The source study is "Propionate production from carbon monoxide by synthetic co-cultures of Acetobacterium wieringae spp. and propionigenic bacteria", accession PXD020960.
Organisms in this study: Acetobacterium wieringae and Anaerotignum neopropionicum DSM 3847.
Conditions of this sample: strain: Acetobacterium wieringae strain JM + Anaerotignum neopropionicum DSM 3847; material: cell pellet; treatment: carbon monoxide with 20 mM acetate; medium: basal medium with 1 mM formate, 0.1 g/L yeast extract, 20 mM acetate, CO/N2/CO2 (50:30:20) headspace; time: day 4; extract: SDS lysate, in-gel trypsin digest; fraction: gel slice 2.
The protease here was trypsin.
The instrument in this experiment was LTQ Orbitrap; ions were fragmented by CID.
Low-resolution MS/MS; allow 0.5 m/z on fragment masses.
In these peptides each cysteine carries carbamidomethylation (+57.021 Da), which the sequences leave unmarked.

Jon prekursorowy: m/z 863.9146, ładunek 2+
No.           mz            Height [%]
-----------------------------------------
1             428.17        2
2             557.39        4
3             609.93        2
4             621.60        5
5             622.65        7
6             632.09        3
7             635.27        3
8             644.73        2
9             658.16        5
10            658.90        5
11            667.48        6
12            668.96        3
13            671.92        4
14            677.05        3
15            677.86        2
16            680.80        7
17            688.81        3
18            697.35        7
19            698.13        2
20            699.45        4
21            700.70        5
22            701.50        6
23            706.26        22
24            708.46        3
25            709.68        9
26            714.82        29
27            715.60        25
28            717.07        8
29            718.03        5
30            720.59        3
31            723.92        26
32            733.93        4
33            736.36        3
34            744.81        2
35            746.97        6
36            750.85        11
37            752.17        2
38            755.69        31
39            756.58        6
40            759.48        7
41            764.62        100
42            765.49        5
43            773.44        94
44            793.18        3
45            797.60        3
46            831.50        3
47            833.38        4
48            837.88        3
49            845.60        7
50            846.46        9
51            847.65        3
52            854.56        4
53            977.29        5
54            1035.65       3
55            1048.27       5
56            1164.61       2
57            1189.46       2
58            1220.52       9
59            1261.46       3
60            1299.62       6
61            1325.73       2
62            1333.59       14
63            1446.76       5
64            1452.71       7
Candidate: GQGNAGPNHGSAGDLLVY
Confidence: 99%
PTMs: none
Chemical formula: C73H111N23O26
Precursor error: +4.4 ppm
Explained intensity: 44%
Precursor neutral mass: 1725.815 Da
Termini: one end was not made by the enzyme
Stretches of unproven order: G1-A5, G6-H9, G10-D14
Labelled peaks:
428.17  b5
723.92  b16++
764.62  b17-H2O++
773.44  b17++
833.38  b9
1220.52  b14
1299.62  y13
1333.59  b15
1446.76  b16